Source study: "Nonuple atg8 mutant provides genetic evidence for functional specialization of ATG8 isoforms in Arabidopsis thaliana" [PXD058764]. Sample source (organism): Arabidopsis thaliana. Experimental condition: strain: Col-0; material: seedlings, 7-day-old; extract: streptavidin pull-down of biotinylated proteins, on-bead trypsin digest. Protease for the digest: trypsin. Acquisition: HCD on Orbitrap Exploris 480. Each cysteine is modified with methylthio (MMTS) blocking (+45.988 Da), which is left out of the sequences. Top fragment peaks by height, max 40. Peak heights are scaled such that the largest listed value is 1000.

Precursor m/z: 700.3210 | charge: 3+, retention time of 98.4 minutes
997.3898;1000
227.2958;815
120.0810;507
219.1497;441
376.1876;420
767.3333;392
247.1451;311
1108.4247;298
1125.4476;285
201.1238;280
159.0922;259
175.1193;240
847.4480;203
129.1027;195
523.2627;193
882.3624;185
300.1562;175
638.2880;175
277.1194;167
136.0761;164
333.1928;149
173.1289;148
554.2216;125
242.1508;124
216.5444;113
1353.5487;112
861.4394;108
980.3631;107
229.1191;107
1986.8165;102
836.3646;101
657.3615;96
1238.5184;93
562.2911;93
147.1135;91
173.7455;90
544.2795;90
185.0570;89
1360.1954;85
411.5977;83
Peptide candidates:
#1 VFEVSLADLQN(deam)DEDNAYR, probability 99%
Modified residues: deamidation on N11; Theoretical neutral mass: 2097.9491 Da; Precursor mass error: -3.8 ppm; Matched intensity: 73%; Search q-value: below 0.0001; Protein's organism: Arabidopsis thaliana
Ions assigned: 120.08 -> immonium F | 136.08 -> immonium Y | 173.13 -> internal-SL-28 | 175.12 -> y(1) | 201.12 -> internal-SL | 219.15 -> a(2) | 229.12 -> internal-EV | 242.15 -> internal-LQ | 247.15 -> b(2) | 277.12 -> internal-FE | 300.16 -> internal-LAD | 376.19 -> b(3) | 523.26 -> y(4) | 544.28 -> b(5)-18 | 554.22 -> y(9)-18^2+ | 562.29 -> b(5) | 638.29 -> y(5) | 657.36 -> b(6)-18 | 767.33 -> y(6) | 861.44 -> b(8) | 882.36 -> y(7) | 980.36 -> y(8)-17 | 997.39 -> y(8) | 1108.42 -> y(9)-17 | 1125.45 -> y(9) | 1238.52 -> y(10) | 1353.55 -> y(11)